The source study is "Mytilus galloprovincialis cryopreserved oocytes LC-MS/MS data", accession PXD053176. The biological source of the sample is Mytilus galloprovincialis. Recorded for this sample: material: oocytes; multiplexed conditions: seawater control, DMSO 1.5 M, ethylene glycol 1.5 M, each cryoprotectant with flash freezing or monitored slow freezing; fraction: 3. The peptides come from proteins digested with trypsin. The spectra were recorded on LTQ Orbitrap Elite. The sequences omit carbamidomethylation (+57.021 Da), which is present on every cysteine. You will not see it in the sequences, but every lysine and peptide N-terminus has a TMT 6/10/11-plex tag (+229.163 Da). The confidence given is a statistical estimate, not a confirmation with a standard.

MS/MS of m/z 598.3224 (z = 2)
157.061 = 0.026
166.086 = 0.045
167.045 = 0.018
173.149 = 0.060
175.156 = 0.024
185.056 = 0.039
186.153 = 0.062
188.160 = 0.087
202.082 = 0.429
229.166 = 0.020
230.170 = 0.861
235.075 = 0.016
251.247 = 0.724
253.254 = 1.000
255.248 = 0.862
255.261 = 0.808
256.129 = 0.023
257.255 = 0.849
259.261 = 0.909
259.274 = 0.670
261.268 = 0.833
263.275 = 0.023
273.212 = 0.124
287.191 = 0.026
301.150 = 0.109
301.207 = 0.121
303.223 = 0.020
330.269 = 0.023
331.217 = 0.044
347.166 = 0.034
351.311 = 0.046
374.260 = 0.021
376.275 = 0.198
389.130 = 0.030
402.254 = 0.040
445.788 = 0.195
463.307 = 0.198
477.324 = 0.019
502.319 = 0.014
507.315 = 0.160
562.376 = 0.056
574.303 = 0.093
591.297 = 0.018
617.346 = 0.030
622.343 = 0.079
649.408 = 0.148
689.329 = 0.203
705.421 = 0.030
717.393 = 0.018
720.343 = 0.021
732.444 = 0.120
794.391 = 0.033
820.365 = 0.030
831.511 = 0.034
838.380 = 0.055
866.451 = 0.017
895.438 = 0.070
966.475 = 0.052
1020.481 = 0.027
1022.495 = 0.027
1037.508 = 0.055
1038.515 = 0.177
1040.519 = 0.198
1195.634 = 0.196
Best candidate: ATGDDMK
Assignment confidence: probable
Chemical formula: C44[13C]8H88N10[15N]2O17S
Source protein: V-type H+-transporting ATPase S1 subunit (MGAL_10B088486, A0A8B6CFM7)
Precursor neutral mass: 1194.630 Da
Labelled peaks:
157.061 = 0.026 [none]
166.086 = 0.045 [none]
167.045 = 0.018 [none]
173.149 = 0.060 [none]
175.156 = 0.024 [none]
185.056 = 0.039 [none]
186.153 = 0.062 [none]
188.160 = 0.087 [none]
202.082 = 0.429 [none]
229.166 = 0.020 [none]
230.170 = 0.861 [whole tag]
235.075 = 0.016 [none]
251.247 = 0.724 [none]
253.254 = 1.000 [none]
255.248 = 0.862 [none]
255.261 = 0.808 [none]
256.129 = 0.023 [none]
257.255 = 0.849 [none]
259.261 = 0.909 [none]
259.274 = 0.670 [none]
261.268 = 0.833 [none]
263.275 = 0.023 [none]
273.212 = 0.124 [a1]
287.191 = 0.026 [none]
301.150 = 0.109 [none]
301.207 = 0.121 [b1]
303.223 = 0.020 [none]
330.269 = 0.023 [none]
331.217 = 0.044 [none]
347.166 = 0.034 [none]
351.311 = 0.046 [none]
374.260 = 0.021 [a2]
376.275 = 0.198 [y1]
389.130 = 0.030 [none]
402.254 = 0.040 [b2]
445.788 = 0.195 [none]
463.307 = 0.198 [none]
477.324 = 0.019 [none]
502.319 = 0.014 [none]
507.315 = 0.160 [y2]
562.376 = 0.056 [none]
574.303 = 0.093 [b4]
591.297 = 0.018 [none]
617.346 = 0.030 [none]
622.343 = 0.079 [y3]
649.408 = 0.148 [none]
689.329 = 0.203 [b5]
705.421 = 0.030 [none]
717.393 = 0.018 [none]
720.343 = 0.021 [y4-NH3]
732.444 = 0.120 [none]
794.391 = 0.033 [y5]
820.365 = 0.030 [b6]
831.511 = 0.034 [none]
838.380 = 0.055 [none]
866.451 = 0.017 [none]
895.438 = 0.070 [y6]
966.475 = 0.052 [none]
1020.481 = 0.027 [none]
1022.495 = 0.027 [none]
1037.508 = 0.055 [none]
1038.515 = 0.177 [none]
1040.519 = 0.198 [none]
1195.634 = 0.196 [precursor]